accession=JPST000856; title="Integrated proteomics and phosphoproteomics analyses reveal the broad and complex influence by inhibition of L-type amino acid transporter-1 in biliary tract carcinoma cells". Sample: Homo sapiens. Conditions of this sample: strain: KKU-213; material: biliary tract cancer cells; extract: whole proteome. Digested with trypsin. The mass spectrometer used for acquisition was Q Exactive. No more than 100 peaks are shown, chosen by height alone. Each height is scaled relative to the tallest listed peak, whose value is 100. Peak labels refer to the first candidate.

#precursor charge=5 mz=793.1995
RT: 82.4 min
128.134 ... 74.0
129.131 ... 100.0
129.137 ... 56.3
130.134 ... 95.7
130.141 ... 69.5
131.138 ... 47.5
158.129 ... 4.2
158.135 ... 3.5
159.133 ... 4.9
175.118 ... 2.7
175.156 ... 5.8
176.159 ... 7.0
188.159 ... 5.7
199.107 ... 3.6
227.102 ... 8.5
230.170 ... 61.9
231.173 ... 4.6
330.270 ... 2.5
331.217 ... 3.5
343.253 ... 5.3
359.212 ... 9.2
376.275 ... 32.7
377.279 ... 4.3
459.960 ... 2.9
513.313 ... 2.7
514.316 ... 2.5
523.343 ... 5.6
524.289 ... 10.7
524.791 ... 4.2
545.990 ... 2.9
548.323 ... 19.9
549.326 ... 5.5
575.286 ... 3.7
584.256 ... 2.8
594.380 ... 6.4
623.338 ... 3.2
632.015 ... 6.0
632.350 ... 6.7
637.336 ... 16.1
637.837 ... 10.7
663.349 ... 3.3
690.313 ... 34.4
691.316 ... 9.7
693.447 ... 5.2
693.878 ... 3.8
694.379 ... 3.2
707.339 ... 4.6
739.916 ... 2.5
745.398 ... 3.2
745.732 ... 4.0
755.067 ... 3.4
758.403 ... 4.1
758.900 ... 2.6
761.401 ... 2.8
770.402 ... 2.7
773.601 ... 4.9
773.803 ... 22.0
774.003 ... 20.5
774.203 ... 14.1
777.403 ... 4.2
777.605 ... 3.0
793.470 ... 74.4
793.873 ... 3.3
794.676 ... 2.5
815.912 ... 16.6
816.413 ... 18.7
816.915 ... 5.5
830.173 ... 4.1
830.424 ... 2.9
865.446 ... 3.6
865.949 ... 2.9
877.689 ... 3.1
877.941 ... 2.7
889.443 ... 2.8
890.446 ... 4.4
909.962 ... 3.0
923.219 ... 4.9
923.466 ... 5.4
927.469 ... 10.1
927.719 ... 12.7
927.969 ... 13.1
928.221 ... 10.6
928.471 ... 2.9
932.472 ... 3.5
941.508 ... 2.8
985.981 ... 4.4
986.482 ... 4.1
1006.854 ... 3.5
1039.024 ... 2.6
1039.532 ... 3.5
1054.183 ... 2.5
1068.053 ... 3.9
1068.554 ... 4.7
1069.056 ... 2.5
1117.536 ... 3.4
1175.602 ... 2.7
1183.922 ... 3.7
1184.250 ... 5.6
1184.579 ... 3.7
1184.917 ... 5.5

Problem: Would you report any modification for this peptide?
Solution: Yes. Mods: a TMT 6/10/11-plex tag on the N-terminus, a TMT 6/10/11-plex tag on K5, phosphorylation on S13, a TMT 6/10/11-plex tag on K19, a TMT 6/10/11-plex tag on K20 and a TMT 6/10/11-plex tag on K24.

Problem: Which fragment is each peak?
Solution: 376.275 (y1 +K[TMT6plex]) | 548.323 (y3 +GD) | 663.349 (y4 +D) | 459.960 (y6³⁺ +K[TMT6plex]K[TMT6plex]) | 545.990 (y8³⁺ +EE) | 632.015 (y10³⁺ +EE) | 359.212 (b1 +[TMT6plex]-E) | 575.286 (b3 +SE) | 690.313 (b4 +D) | 524.289 (b5²⁺ +K[TMT6plex]) | 637.336 (b7²⁺ +PE) | 693.878 (b8²⁺ +I) | 758.403 (b9²⁺ +E) | 815.912 (b10²⁺ +D) | 865.446 (b11²⁺ +V) | 1068.053 (y13-H3PO4²⁺) | 985.981 (b14-H3PO4²⁺) | 331.217 (a1) | 773.601 (p-H3PO4⁵⁺) | 584.256 (int(PEIED)) | 230.170 (tag ion) | 128.134 (reporter) | 129.131 (reporter) | 129.137 (reporter) | 130.134 (reporter) | 130.141 (reporter) | 131.138 (reporter) | 231.173 (tag ion iso1) | 377.279 (y1 iso1) | 524.791 (b5²⁺ iso1) | 549.326 (y3 iso1) | 632.350 (y10³⁺ iso1) | 637.837 (b7²⁺ iso1) | 691.316 (b4 iso1) | 694.379 (b8²⁺ iso1) | 758.900 (b9²⁺ iso1) | 816.413 (b10²⁺ iso1) | 816.915 (b10²⁺ iso2) | 865.949 (b11²⁺ iso1) | 986.482 (b14-H3PO4²⁺ iso1) | 1068.554 (y13-H3PO4²⁺ iso1) | 1069.056 (y13-H3PO4²⁺ iso2)

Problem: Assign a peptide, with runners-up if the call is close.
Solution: [TMT6plex]-ESEDK[TMT6plex]PEIEDVGS[Phospho]DEEEEK[TMT6plex]K[TMT6plex]DGDK[TMT6plex]
Estimated probability: 99%

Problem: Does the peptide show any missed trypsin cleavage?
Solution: 2, after K19 and K20.

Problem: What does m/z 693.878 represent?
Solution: The peak at m/z 693.878 is b8²⁺: the first 8 residues (ESEDKPEI), charge 2+.

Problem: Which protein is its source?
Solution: Heat shock protein HSP 90-alpha (HSP90AA1, P07900), residues 251 to 274.

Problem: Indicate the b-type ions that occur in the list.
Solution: b1, b3, b4, b5, b7, b8, b9, b10 and b11.